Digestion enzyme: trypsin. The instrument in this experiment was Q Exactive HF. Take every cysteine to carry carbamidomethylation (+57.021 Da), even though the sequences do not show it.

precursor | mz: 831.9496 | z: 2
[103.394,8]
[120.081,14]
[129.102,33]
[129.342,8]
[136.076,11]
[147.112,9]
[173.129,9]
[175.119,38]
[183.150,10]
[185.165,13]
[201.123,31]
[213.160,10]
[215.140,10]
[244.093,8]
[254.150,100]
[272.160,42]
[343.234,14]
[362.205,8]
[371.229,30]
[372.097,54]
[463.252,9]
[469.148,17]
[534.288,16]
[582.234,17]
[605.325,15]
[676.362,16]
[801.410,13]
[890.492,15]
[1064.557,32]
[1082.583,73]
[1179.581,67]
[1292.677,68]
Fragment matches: [(147.112, "y1"), (362.205, "y3"), (463.252, "y4"), (534.288, "y5"), (605.325, "y6"), (676.362, "y7"), (890.492, "y9"), (1064.557, "y11"), (1179.581, "y12"), (1292.677, "y13"), (272.160, "b3"), (371.229, "b4"), (129.102, "y1-H2O"), (254.150, "b3-H2O"), (343.234, "a4"), (185.165, "int LV-CO"), (213.160, "int LV"), (215.140, "int TL")]
Putative peptide: GTLVIDSSTIAAATSQK
Reliability: 0.99
Modified residues: none
Calculated monoisotopic mass: 1661.8836 Da
Error: +0.6 ppm
Bond coverage: 11 of 16
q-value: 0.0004
Neutral mass: 1661.885 Da